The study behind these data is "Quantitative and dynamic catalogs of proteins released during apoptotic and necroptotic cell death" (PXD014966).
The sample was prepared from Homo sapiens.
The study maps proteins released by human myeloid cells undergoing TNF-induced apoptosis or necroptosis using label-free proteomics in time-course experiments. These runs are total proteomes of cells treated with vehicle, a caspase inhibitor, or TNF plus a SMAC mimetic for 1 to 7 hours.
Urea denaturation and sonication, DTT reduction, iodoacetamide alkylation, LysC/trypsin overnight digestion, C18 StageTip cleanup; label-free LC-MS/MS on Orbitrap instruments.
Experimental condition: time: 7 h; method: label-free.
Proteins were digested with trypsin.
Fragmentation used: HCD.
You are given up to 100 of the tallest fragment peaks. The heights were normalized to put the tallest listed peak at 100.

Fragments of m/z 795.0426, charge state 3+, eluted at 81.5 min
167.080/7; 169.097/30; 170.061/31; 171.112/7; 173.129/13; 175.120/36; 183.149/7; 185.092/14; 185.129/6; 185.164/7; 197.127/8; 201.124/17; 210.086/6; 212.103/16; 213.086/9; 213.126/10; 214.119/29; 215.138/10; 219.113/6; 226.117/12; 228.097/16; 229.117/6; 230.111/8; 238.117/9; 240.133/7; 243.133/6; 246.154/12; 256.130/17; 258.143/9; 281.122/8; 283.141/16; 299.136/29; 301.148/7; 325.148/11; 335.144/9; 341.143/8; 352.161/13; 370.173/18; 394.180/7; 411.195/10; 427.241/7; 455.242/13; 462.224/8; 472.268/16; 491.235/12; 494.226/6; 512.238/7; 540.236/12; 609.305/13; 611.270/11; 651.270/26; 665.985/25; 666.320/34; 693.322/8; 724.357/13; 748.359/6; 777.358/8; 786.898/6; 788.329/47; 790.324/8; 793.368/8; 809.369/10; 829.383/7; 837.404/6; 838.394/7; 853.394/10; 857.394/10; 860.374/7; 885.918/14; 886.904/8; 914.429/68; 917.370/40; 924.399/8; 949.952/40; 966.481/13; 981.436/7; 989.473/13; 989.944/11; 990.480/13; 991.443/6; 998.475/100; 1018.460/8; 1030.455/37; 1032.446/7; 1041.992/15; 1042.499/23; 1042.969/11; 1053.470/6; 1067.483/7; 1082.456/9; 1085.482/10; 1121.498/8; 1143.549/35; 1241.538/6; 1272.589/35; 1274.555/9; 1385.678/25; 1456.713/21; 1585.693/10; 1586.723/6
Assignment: AAASSPAGGGAEALELLEHC(+57.02)GVC(+57.02)R (very strong, 99%)
Modifications: carbamidomethylation on C20 and carbamidomethylation on C23
Elemental formula: C97H159N31O35S2
Precursor mass error: +0.1 ppm
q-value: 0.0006
Source protein: Transcription intermediary factor 1-beta (TRIM28, Q13263)
Protein's organism: Homo sapiens
Measured neutral mass: 2382.106 Da
Peptide ends: one end was not made by the enzyme
Residues the ladder does not order: G10-A11, G21-V22
Peak assignments: 175.120 -> y1, 335.144 -> y2, 491.235 -> y4, 651.270 -> y5, 788.329 -> y6, 917.370 -> y7, 1030.455 -> y8, 1143.549 -> y9, 1272.589 -> y10, 1385.678 -> y11, 1456.713 -> y12, 793.368 -> y13(2+), 857.394 -> y15(2+), 885.918 -> y16(2+), 914.429 -> y17(2+), 949.952 -> y18(2+), 998.475 -> y19(2+), 1041.992 -> y20(2+), 214.119 -> b3, 301.148 -> b4, 989.473 -> y19-H2O(2+), 989.944 -> y19-NH3(2+), 283.141 -> b4-H2O, 370.173 -> b5-H2O, 167.080 -> SP-H2O internal, 169.097 -> PA internal, 185.092 -> SP internal, 185.129 -> AL internal, 215.138 -> LE-CO internal, 226.117 -> PAG internal, 238.117 -> SPA-H2O internal, 243.133 -> LE internal, 256.130 -> SPA internal, 1042.499 -> y20(2+)+i